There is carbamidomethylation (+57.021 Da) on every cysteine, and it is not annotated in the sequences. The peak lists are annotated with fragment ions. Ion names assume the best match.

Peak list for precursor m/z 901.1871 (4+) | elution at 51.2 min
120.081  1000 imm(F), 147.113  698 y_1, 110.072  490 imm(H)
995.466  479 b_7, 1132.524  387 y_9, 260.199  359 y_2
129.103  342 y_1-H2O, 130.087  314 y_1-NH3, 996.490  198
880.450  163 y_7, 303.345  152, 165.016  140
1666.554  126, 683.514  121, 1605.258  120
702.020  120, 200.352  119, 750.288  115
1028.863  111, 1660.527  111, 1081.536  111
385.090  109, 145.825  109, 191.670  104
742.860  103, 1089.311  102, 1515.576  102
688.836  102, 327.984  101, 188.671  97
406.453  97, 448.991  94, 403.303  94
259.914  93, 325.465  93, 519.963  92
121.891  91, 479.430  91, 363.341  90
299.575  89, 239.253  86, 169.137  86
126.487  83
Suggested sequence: [+42.0106]-HWKNCARKLGFTQSQIDEIDHDYERDGLK (prob. 60%)
Precursor neutral mass: 3600.719 Da

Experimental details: The sample was obtained from Homo sapiens. Proteins were cut into peptides with trypsin. The technique used to fragment the peptides was HCD.